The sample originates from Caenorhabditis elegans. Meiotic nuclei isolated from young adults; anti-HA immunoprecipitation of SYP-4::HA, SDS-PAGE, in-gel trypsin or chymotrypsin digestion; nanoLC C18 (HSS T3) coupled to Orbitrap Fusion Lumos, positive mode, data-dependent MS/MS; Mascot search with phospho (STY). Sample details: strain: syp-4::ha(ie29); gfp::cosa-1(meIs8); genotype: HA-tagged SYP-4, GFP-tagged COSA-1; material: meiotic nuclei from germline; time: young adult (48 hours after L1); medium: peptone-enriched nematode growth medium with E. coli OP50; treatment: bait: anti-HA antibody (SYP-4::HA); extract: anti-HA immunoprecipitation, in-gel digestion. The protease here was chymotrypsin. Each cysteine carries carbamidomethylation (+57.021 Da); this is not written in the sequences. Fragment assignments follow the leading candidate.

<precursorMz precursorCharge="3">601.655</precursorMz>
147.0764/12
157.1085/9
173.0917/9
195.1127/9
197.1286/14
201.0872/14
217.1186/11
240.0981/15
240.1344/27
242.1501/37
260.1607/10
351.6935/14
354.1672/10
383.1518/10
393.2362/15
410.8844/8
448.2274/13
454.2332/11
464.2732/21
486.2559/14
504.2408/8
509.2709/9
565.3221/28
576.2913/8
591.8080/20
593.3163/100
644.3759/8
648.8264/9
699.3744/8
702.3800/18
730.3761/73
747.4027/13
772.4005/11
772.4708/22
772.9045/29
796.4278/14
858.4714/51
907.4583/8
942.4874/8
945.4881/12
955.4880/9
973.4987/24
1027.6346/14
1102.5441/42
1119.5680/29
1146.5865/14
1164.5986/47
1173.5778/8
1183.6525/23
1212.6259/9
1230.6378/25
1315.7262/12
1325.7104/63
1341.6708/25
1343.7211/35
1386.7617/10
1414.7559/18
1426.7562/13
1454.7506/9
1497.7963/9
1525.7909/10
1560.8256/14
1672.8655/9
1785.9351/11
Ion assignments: y2 +QL (260.16) | y8 (945.49) | b3 +RHV (393.24) | b4 +A (464.27) | b5 +E (593.32) | b6 +H (730.38) | b7 +K (858.47) | b8 +D (973.50) | b9 +E (1102.54) | b10 +K (1230.64) | b11 +I (1343.72) | b12 +A (1414.76) | b13^2 +E (772.40) | y2-18 (242.15) | b5-17 (576.29) | b8-18 (955.49) | b10-18 (1212.63) | b11-18 (1325.71) | b12-17^2 (699.37) | b13-18 (1525.79) | a5 (565.32) | a6 (702.38) | a11 (1315.73) | a12 (1386.76) | int AE-28 (173.09) | int AE (201.09) | int DEKI (486.26)
Likeliest peptide: RHVAEHKDEKIAEQL
Match probability: 0.99
Chemical formula: C77H127N25O25
Calculated monoisotopic mass: 1801.9435 Da
Explained intensity: 56%
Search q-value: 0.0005
Protein: Vitellogenin-6 (vit-6, P18948)
Species: Caenorhabditis elegans
Observed mass: 1801.943 Da